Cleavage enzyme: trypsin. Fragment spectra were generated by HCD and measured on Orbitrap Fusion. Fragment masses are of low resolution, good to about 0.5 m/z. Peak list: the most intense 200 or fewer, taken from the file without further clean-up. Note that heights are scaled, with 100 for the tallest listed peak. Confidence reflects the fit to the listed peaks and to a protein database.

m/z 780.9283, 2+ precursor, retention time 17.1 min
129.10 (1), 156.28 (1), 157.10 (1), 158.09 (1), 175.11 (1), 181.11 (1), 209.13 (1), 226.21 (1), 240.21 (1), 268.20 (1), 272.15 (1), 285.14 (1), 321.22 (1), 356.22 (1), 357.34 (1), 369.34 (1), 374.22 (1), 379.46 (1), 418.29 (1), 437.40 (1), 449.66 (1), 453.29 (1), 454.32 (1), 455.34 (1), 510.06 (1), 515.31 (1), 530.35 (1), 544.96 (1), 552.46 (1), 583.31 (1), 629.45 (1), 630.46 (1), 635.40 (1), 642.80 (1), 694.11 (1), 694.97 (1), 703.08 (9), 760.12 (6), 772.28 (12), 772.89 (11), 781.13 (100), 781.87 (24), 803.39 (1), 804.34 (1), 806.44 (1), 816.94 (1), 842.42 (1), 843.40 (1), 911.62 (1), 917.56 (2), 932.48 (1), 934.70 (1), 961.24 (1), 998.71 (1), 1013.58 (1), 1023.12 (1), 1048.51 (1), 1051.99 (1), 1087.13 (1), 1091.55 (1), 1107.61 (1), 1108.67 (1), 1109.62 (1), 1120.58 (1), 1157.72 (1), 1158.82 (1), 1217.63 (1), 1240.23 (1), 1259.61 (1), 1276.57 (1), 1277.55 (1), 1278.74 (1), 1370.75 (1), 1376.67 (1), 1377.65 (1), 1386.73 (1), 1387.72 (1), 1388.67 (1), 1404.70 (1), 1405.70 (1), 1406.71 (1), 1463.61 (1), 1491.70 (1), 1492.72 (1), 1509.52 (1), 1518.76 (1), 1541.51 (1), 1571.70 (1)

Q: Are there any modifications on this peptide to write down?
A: No reportable modification.

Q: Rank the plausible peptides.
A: RQPAPPREAHFVR (98%)

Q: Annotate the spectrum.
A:
precursor-H2O 2+ 772.28
precursor-NH3 2+ 772.89
y12 2+ 703.08
y1 175.11
a1 129.10
b2 285.14
y1-H2O 157.10
b7 803.39
y12-NH3 1387.72
y11 1276.57
b7 iso1 804.34
y12 1404.70
b4 453.29
y12-NH3 iso1 1388.67

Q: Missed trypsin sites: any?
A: The sequence shows 2: after R1 and R7.

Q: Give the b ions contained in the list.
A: b2, b4 and b7.

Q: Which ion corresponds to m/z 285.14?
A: m/z 285.14 is assigned as b2, that is, the first 2 residues (RQ), charge 1+.

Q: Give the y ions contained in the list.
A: y1, y11 and y12.